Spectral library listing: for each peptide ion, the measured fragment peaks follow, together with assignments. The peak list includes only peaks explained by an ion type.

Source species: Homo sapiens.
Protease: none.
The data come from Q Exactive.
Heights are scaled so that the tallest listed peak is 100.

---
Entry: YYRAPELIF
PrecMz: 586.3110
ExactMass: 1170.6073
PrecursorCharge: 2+
ions:
- {mz: 84.045, intensity: 13, annotation: "Imm-E-H2O"}
- {mz: 86.097, intensity: 100, annotation: "Imm-L/I"}
- {mz: 120.081, intensity: 44, annotation: "Imm-F"}
- {mz: 136.075, intensity: 36, annotation: "Imm-Y"}
- {mz: 166.086, intensity: 14, annotation: "y1"}
- {mz: 199.107, intensity: 3, annotation: "int(PE-CO)"}
- {mz: 227.101, intensity: 3, annotation: "int(PE)"}
- {mz: 279.170, intensity: 3, annotation: "y2"}
- {mz: 299.138, intensity: 2, annotation: "a2"}
- {mz: 326.163, intensity: 1, annotation: "b5++"}
- {mz: 327.130, intensity: 1, annotation: "b2"}
- {mz: 483.231, intensity: 2, annotation: "b3"}
- {mz: 780.366, intensity: 24, annotation: "b6"}
- {mz: 865.455, intensity: 11, annotation: "a7"}
- {mz: 893.450, intensity: 18, annotation: "b7"}
- {mz: 978.538, intensity: 4, annotation: "a8"}
- {mz: 1006.534, intensity: 2, annotation: "b8"}
Confidence: 99%

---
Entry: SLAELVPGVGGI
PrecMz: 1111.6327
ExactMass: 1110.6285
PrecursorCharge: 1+
ions:
- {mz: 84.044, intensity: 15, annotation: "Imm-E-H2O"}
- {mz: 86.096, intensity: 41, annotation: "Imm-L/I"}
- {mz: 102.055, intensity: 5, annotation: "Imm-E"}
- {mz: 171.112, intensity: 3, annotation: "y2-H2O"}
- {mz: 173.127, intensity: 4, annotation: "a2"}
- {mz: 189.122, intensity: 3, annotation: "y2"}
- {mz: 201.122, intensity: 7, annotation: "b2"}
- {mz: 246.143, intensity: 5, annotation: "y3"}
- {mz: 254.148, intensity: 22, annotation: "int(VPG)"}
- {mz: 272.158, intensity: 6, annotation: "b3"}
- {mz: 311.169, intensity: 11, annotation: "int(PGVG)"}
- {mz: 314.170, intensity: 14, annotation: "int(LAE)"}
- {mz: 345.210, intensity: 4, annotation: "y4"}
- {mz: 368.189, intensity: 5, annotation: "int(PGVGG)"}
- {mz: 401.201, intensity: 14, annotation: "b4"}
- {mz: 402.234, intensity: 1, annotation: "y5"}
- {mz: 413.236, intensity: 2, annotation: "int(AELV)"}
- {mz: 427.251, intensity: 1, annotation: "int(LAEL)"}
- {mz: 486.285, intensity: 5, annotation: "a5"}
- {mz: 499.283, intensity: 100, annotation: "y6"}
- {mz: 514.283, intensity: 13, annotation: "b5"}
- {mz: 595.344, intensity: 5, annotation: "b6-H2O"}
- {mz: 598.352, intensity: 3, annotation: "y7"}
Confidence: 99%